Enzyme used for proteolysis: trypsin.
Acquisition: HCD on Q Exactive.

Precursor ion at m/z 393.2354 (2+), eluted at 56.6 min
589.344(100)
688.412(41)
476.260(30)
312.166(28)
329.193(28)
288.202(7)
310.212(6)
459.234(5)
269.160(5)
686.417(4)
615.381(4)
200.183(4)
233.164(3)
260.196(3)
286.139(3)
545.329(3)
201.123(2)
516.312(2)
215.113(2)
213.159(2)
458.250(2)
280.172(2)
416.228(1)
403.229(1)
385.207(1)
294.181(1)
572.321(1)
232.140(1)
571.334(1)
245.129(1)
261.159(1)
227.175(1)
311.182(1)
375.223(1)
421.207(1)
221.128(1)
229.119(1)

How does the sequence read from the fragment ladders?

The 2+ precursor ion, m/z 393.2354, has neutral mass 784.456 Da.

y series, read from the C-terminus, beginning at water plus a proton (19.018):
y2 232.140: +213.122 = a gap, perhaps G + R, or N + V
y3 329.193: +97.053 = P
y4 476.260: +147.067 = F
y5 589.344: +113.084 = L/I
y6 688.412: +99.068 = V
Last y -> MH+ (whole peptide): 97.05 = P

These singly charged ions give only part of the sequence: PVLFP{213.122}. L is written for L/I.

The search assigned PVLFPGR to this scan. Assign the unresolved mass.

The gap of 213.122 is GR, calculated 213.123.
Whole peptide: calculated 784.460 Da, measured 784.456.

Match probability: 99%
Ion assignments: int VL = 213.159; y2-NH3 = 215.113; y2 = 232.140; int LF-CO = 233.164; int FP = 245.129; int LF = 261.159; b3 = 310.212; y3-H2O = 311.182; y3-NH3 = 312.166; y3 = 329.193; y4-H2O = 458.250; y4-NH3 = 459.234; y4 = 476.260; y5-NH3 = 572.321; y5 = 589.344; y6 = 688.412